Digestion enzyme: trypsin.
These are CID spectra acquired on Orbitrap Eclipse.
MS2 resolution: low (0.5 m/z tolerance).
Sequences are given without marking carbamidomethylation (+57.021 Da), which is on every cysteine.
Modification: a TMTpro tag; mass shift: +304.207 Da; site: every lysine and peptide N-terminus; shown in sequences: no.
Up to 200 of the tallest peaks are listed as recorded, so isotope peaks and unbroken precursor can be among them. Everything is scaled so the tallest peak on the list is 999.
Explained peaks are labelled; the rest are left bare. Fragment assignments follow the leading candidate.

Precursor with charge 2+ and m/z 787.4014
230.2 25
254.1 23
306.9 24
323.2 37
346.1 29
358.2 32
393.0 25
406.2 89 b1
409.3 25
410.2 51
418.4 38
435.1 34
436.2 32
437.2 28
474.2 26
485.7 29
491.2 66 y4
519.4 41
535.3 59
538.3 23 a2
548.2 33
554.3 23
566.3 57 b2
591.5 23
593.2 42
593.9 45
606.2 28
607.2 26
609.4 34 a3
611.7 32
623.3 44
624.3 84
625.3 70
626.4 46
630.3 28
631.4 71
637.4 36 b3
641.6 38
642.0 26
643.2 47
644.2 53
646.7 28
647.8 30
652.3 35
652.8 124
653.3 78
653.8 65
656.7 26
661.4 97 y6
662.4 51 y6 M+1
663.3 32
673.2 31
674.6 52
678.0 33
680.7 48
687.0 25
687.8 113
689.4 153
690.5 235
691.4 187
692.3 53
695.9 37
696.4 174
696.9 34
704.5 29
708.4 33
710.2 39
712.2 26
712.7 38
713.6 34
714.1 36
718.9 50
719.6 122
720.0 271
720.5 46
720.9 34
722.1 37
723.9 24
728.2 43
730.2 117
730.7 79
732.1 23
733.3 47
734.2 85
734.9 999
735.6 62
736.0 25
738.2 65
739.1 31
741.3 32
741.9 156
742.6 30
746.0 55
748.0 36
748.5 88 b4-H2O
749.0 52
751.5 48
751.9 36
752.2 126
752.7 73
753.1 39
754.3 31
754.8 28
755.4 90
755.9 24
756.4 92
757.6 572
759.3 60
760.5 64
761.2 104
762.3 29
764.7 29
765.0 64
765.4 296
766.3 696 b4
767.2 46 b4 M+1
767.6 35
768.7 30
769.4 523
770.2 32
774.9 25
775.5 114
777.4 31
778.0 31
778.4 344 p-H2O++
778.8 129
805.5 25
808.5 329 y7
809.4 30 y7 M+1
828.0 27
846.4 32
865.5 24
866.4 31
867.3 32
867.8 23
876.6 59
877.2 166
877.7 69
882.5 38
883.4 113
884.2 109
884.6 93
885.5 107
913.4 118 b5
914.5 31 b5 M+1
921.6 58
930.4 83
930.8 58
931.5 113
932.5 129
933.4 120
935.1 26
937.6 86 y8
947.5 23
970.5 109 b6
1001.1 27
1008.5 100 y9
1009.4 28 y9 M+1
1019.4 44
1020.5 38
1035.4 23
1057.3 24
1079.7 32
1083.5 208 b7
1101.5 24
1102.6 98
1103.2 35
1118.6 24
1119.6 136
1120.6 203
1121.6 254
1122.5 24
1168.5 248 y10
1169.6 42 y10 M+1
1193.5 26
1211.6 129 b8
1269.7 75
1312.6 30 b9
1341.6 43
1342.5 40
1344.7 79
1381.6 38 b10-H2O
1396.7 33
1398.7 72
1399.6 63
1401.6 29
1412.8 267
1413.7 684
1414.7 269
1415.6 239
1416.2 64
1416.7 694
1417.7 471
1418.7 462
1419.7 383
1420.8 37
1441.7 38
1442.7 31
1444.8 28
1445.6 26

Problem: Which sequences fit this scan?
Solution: TCAEFGLQTSR
Assignment confidence: 0.99
Other contenders: -

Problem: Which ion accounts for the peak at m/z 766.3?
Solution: The ion at m/z 766.3 is b4, corresponding to the first 4 residues (TCAE), charge 1+.

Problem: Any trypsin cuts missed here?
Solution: No missed cleavages.

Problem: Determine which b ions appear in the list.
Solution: b1, b2, b3, b4, b5, b6, b7, b8 and b9.

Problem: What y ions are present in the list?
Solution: y4, y6, y7, y8, y9 and y10.